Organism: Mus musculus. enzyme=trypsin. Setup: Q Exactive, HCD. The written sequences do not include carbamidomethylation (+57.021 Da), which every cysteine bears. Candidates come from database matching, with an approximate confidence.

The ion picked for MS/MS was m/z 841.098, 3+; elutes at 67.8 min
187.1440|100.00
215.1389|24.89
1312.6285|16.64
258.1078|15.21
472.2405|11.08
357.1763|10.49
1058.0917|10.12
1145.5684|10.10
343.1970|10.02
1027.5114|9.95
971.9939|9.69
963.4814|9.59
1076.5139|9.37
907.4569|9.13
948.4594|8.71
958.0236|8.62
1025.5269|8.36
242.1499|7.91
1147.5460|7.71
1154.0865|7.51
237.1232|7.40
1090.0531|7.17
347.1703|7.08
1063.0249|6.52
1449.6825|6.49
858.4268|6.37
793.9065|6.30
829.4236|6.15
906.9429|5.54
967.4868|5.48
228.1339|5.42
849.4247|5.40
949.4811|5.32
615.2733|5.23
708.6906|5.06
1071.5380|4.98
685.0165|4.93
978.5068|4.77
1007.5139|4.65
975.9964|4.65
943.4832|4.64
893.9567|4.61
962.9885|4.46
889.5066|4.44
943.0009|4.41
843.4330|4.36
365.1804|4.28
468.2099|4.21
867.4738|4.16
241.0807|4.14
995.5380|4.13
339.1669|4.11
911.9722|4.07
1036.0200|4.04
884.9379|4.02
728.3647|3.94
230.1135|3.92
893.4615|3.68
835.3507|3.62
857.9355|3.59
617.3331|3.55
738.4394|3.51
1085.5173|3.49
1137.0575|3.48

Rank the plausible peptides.
1. TLQEVQFLLHPK[GG]DHENIQAF | almost certain, 99%

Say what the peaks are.
187.14 a2+, 215.14 b2+, 228.13 VQ internal, 230.11 QE-CO internal, 237.12 y2+, 242.15 LQ internal, 258.11 QE internal, 339.17 QEV-H2O internal, 343.20 b3+, 347.17 y3-H2O+, 357.18 QEV internal, 365.18 y3+, 472.24 b4+, 911.97 y14++, 967.49 y15-NH3++, 976.00 y15++, 1025.53 y16++, 1090.05 y17++, 1145.57 y18-NH3++, 1154.09 y18++, 1312.63 y10+, 1449.68 y11+

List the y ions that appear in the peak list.
y2, y3, y10, y11, y14, y15, y16, y17 and y18.

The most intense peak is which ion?
Ion a2+ is the peak at m/z 187.1440: the first 2 residues (TL), charge 1+, minus CO.